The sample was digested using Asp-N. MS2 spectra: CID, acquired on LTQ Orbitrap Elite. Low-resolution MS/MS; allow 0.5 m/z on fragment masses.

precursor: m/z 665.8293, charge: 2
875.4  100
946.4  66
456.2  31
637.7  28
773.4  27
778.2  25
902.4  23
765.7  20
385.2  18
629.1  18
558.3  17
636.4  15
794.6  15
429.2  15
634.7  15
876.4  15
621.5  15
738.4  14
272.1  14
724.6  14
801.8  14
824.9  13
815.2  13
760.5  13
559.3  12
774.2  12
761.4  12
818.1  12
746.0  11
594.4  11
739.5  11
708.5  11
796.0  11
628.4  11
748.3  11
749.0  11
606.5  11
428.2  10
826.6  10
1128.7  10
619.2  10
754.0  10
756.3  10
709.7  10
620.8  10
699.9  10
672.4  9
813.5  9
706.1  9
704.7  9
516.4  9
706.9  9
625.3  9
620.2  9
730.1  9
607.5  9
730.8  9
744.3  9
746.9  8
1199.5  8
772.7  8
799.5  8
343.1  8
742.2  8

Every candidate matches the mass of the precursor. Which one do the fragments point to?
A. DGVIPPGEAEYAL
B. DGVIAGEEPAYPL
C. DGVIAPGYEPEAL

Choice C, DGVIAPGYEPEAL.

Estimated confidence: confident
Ions assigned: b_3+ at 272.1, b_4+ at 385.2, a_5+ at 428.2, y_4+ at 429.2, b_5+ at 456.2, y_5+ at 558.3, b_8+ at 773.4, b_8+ isotope at 774.2, y_7+ at 778.2, y_8+ at 875.4, y_8+ isotope at 876.4, b_9+ at 902.4, y_9+ at 946.4, b_12+ at 1199.5